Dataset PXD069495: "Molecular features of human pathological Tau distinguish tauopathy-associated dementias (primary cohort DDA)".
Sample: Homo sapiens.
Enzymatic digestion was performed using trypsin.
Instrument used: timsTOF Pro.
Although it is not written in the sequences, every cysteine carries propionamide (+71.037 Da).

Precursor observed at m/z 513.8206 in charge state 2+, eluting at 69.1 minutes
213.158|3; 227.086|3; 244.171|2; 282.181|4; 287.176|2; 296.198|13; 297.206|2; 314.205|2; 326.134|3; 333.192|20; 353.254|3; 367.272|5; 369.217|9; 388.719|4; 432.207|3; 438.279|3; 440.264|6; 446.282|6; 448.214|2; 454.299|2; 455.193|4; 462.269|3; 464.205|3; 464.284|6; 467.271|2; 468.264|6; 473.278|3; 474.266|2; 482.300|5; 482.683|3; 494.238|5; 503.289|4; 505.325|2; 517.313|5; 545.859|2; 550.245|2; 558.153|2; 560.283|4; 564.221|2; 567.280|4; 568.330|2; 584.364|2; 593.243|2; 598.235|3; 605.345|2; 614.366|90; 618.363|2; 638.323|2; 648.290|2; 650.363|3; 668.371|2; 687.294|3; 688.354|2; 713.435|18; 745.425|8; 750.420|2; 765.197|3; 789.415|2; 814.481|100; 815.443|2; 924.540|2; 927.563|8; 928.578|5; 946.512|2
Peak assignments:
- 333.192: y2 +WK
- 446.282: y3 +I
- 517.313: y4 +A
- 614.366: y5 +P
- 713.435: y6 +V
- 814.481: y7 +T
- 927.563: y8 +I
- 464.284: y8 2+
- 213.158: b2 +VI
- 314.205: b3 +T
- 296.198: b3-H2O
- 282.181: int. PAI
Proposed peptide: VITVPAIWK - probable, 90%; else VLTVPAIWK - outside chance, 10%
Modified residues: none
Mass error: -0.7 ppm
Cleavages seen: 7 of 8
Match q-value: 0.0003
Stretches of unproven order: W8-K9